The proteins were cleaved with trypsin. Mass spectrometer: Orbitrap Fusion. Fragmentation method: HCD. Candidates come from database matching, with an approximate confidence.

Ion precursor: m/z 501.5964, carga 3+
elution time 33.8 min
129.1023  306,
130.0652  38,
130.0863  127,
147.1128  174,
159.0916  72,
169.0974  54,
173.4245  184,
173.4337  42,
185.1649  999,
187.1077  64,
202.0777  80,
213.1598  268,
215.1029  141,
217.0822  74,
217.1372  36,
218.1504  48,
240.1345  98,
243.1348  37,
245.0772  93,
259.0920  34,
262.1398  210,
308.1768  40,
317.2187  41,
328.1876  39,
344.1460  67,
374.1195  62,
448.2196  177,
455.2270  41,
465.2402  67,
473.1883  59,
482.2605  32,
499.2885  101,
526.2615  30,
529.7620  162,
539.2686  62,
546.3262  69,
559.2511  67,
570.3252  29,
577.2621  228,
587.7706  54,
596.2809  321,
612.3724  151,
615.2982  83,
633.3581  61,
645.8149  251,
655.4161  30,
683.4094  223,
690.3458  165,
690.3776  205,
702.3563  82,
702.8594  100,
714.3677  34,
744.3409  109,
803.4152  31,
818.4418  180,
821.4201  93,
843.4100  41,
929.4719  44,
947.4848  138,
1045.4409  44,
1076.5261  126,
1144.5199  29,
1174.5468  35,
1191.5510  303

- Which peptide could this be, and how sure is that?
  1) VLVDEEKLEWDK | 99%

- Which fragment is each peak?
  129.1023 y1-18, 130.0863 y1-17, 147.1128 y1, 159.0916 imm W, 185.1649 a2, 187.1077 internal VD-28, 213.1598 b2, 215.1029 internal VD, 217.0822 internal DE-28, 243.1348 internal LE, 245.0772 internal DE, 259.0920 internal EE, 262.1398 y2, 328.1876 internal LVD, 344.1460 internal VDE, 374.1195 internal DEE, 448.2196 y3, 465.2402 y7-18^2, 473.1883 internal VDEE, 529.7620 y8-18^2, 559.2511 y4-18, 577.2621 y4, 587.7706 y9-17^2, 596.2809 y9^2, 645.8149 y10^2, 690.3458 y5, 702.3563 y11^2, 702.8594 y11^2 iso1, 818.4418 y6, 929.4719 y7-18, 947.4848 y7, 1076.5261 y8, 1191.5510 y9
Likely also present: KAEIGIAMGSGTAVAK (3+, m/z 501.94): 218.1504 y2, 317.2187 y3, 499.2885 b5, 546.3262 y6, 612.3724 b6, 633.3581 y7, 683.4094 b7, 690.3776 y8, 821.4201 y9